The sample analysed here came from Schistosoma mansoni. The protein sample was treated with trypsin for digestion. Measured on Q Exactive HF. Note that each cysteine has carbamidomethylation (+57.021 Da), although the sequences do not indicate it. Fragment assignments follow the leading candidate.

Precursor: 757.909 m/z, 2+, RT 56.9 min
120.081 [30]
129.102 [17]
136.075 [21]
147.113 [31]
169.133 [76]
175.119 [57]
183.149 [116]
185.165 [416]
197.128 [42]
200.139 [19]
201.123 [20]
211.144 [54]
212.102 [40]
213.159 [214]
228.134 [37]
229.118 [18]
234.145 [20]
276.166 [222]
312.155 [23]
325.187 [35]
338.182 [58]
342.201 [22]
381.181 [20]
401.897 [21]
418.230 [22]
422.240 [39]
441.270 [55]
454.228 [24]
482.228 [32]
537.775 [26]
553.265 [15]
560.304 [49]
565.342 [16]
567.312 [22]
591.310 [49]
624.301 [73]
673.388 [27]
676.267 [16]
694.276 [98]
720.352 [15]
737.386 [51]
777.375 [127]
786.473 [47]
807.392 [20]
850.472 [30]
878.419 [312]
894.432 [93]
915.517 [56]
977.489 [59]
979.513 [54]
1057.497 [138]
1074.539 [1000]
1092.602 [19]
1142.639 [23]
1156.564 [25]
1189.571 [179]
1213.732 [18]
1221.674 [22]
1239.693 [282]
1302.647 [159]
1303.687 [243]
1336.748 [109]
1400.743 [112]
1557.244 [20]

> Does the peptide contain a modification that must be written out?
Modifications to report: none.

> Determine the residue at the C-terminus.
Arginine, R.

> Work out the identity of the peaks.
y10 = 1074.539, a2 = 185.165, y8 = 878.419, y2 = 276.166, b2 = 213.159, y11 = 1189.571, y12 = 1302.647, y7 = 777.375, int(PV-28) = 169.133, y9 = 977.489, y1 = 175.119, b4 = 441.270, y5 = 591.310, int(PV) = 197.128, y10(2+) = 537.775, int(DPV) = 312.155, int(ILD) = 342.201, int(VT) = 201.123, int(LD) = 229.118, y6 = 720.352

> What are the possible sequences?
VILDPVTGELSDTR - 0.99
Probably mixed in: LPPNIEIIAATM[Oxidation]SK (2+, m/z 757.42): y1 = 147.113, b2 = 211.144, y2 = 234.145, y3 = 381.181, b4 = 422.240, y4 = 482.228, y5 = 553.265, y6 = 624.301, y7 = 737.386, y8 = 850.472, y9 = 979.513, y10 = 1092.602, y12 = 1303.687, y13 = 1400.743